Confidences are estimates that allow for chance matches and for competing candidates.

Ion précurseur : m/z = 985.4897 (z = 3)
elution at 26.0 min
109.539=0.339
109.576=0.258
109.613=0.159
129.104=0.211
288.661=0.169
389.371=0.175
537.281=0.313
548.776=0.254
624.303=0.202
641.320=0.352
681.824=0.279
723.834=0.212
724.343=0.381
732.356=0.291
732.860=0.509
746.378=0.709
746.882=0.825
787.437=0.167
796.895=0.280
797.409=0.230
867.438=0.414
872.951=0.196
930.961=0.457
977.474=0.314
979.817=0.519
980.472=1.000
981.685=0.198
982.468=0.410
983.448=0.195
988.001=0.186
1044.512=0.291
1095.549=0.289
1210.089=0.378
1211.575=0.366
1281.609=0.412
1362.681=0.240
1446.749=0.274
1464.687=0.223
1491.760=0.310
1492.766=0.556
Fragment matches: 746.882 -> y13^2+ iso1 | 746.378 -> y13^2+ | 1492.766 -> y13 iso1 | 979.817 -> precursor-17^3+ | 732.860 -> b13^2+ iso1 | 867.438 -> y7 | 1281.609 -> y11 | 982.468 -> y8 | 641.320 -> y11^2+ | 537.281 -> y4 | 1491.760 -> y13 | 732.356 -> b13^2+ | 1044.512 -> b19^2+ | 1095.549 -> y9 | 796.895 -> y14^2+ | 681.824 -> b12^2+ | 1362.681 -> b12 | 723.834 -> b13-17^2+ | 624.303 -> b11^2+ | 872.951 -> b16^2+
First choice: MRELKEAGAFNDTPLADLDSKDYAQR
Assignment confidence: very likely, 90%
PTMs: none
Molecular formula: C126H200N36O44S
Calculated mass: 2953.4240 Da
Error: +7.9 ppm
Observed mass: 2953.447 Da

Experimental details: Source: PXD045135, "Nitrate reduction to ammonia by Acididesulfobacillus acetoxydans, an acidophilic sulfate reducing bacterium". Organism: Acididesulfobacillus acetoxydans. Sample details: strain: DSM 29876; material: cells; medium: anoxic basal medium with glycerol and yeast extract; time: mid-exponential phase; treatment: sulfate as electron acceptor (20 mM sulfate). The peptides result from digestion with trypsin. Precursors were fragmented using HCD; instrument: Orbitrap Exploris 480.